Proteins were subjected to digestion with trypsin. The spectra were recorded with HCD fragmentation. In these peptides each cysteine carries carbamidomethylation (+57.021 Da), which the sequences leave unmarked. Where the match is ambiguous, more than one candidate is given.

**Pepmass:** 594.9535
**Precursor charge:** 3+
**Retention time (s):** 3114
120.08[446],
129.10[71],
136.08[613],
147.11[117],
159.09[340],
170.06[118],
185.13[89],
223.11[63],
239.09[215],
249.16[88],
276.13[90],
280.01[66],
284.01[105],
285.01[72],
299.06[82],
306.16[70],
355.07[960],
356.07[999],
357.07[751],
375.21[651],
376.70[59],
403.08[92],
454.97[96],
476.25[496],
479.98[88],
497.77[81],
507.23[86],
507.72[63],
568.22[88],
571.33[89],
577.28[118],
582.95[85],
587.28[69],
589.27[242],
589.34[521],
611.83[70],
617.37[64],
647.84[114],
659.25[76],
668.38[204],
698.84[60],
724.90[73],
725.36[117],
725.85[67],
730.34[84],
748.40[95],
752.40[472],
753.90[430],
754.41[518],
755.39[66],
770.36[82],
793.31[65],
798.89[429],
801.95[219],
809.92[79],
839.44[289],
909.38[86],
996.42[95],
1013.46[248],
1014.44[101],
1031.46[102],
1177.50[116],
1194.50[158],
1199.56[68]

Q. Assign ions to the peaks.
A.
120.08,F immonium
129.10,y1-H2O
136.08,Y immonium
147.11,y1
159.09,W immonium
306.16,a2
375.21,y3
376.70,y6^2+
476.25,y4
507.23,b9-H2O^2+
571.33,y5-H2O
589.34,y5
725.36,y13^2+
752.40,y6
770.36,b6
798.89,y14^2+
839.44,y7
1013.46,b9-H2O
1031.46,b9
1199.56,y11

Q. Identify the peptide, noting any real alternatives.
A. WFLHADSSSYLTPMK (confidence 0.99)

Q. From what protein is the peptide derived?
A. Mitochondrial S-adenosylmethionine carrier protein (SLC25A26, Q70HW3), residues 76 to 90.

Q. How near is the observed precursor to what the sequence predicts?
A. From the calculated m/z, 594.9555, an error of -3.4 ppm follows.